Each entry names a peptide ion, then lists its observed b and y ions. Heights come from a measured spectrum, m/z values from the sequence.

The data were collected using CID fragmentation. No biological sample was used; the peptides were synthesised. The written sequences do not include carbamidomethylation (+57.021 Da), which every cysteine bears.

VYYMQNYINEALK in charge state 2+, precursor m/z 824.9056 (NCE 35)
260.197	3	y2
263.139	10	b2
331.234	8	y3
426.202	30	b3
460.277	10	y4
546.788	6	y9^2
557.243	9	b4
574.320	51	y5
612.308	5	y10^2
685.301	36	b5
687.404	45	y6
693.840	100	y11^2
775.371	14	y12^2
799.344	14	b6
850.467	38	y7
962.408	13	b7
964.510	65	y8
1075.492	27	b8
1092.568	60	y9
1189.535	7	b9
1223.609	49	y10
1318.577	10	b10
1386.672	31	y11
1389.614	7	b11
1502.698	15	b12

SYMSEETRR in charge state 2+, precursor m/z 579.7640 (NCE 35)
175.119	31	y1
251.103	64	b2
281.159	16	y4^2
331.220	4	y2
345.680	12	y5^2
382.143	16	b3
389.196	22	y6^2
432.268	57	y3
454.716	69	y7^2
469.175	11	b4
536.248	28	y8^2
561.310	81	y4
598.218	6	b5
690.353	9	y5
727.260	7	b6
777.385	26	y6
828.308	1	b7
908.425	16	y7
984.409	100	b8
1071.489	1	y8

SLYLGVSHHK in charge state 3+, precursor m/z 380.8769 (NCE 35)
147.113	1	y1
201.123	15	b2
211.119	1	y3^2
254.635	1	y4^2
284.172	1	y2
304.169	1	y5^2
332.680	3	y6^2
364.187	3	b3
389.222	6	y7^2
421.231	1	y3
429.229	1	b8^2
470.754	100	y8^2
477.271	1	b4
497.759	1	b9^2
508.263	1	y4
527.296	4	y9^2
534.292	2	b5
607.331	1	y5
633.361	1	b6
664.353	1	y6
720.393	1	b7
777.437	1	y7
857.452	1	b8

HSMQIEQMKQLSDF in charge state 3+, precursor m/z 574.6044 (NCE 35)
166.086	4	y1
225.098	1	b2
242.602	1	b4^2
281.113	10	y2
299.144	1	b5^2
356.139	1	b3
363.666	4	b6^2
368.145	13	y3
369.195	3	y6^2
427.695	6	b7^2
434.715	2	y7^2
481.229	4	y4
484.197	5	b4
493.215	8	b8^2
498.745	7	y8^2
557.263	12	b9^2
563.266	12	y9^2
597.281	6	b5
609.288	3	y5
621.292	7	b10^2
677.834	75	b11^2
683.837	1	y11^2
721.350	43	b12^2
726.324	4	b6
737.383	7	y6
749.357	1	y12^2
778.863	100	b13^2
792.873	1	y13^2
854.383	4	b7
868.423	3	y7
985.423	4	b8
996.482	3	y8
1113.518	1	b9
1125.525	1	y9

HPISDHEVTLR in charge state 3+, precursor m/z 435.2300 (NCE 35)
175.119	4	y1
195.129	1	y3^2
218.121	1	b4^2
235.119	10	b2
275.635	1	b5^2
288.203	4	y2
309.184	1	y5^2
344.164	27	b6^2
348.203	1	b3
377.714	17	y6^2
408.685	29	b7^2
435.227	1	y7^2
435.235	1	b4
458.220	4	b8^2
478.743	12	y8^2
488.319	42	y4
508.743	2	b9^2
535.285	24	y9^2
550.262	14	b5
583.812	100	y10^2
617.362	30	y5
687.321	4	b6
754.421	3	y6
816.363	1	b7
869.448	1	y7
915.432	1	b8
956.480	5	y8
1069.564	1	y9

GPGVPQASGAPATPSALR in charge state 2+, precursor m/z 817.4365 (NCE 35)
288.203	1	y2
311.171	6	b4
359.240	1	y3
408.224	1	b5
442.253	1	y9^2
446.272	1	y4
514.280	1	y11^2
536.283	3	b6
543.325	18	y5
549.799	1	y12^2
607.320	4	b7
613.828	1	y13^2
644.373	7	y6
662.354	100	y14^2
694.352	4	b8
711.889	3	y15^2
715.410	2	y7
740.399	1	y16^2
751.373	2	b9
788.926	1	y17^2
812.462	17	y8
822.410	1	b10
883.500	7	y9
919.463	1	b11
940.521	18	y10
990.500	2	b12
1027.553	23	y11
1091.548	7	b13
1098.590	17	y12
1188.601	1	b14
1226.649	2	y13
1275.633	1	b15
1323.702	59	y14
1346.670	1	b16
1422.770	1	y15
1459.754	1	b17
1479.791	1	y16

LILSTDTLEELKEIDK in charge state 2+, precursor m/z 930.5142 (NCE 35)
262.140	2	y2
340.259	5	b3
375.224	8	y3
427.292	2	b4
502.269	2	y8^2
504.266	16	y4
528.339	1	b5
609.335	5	y10^2
632.361	15	y5
643.366	4	b6
678.885	1	b12^2
717.372	6	y12^2
743.406	4	b13^2
744.414	7	b7
745.445	13	y6
760.888	30	y13^2
817.430	100	y14^2
857.461	10	b15^2
857.498	10	b8
873.972	11	y15^2
874.488	27	y7
986.540	8	b9
1003.531	24	y8
1115.583	9	b10
1116.615	17	y9
1217.662	27	y10
1228.667	7	b11
1332.689	19	y11
1356.762	3	b12
1433.737	12	y12
1485.805	10	b13
1520.769	21	y13
1598.889	14	b14
1633.853	13	y14
1713.916	10	b15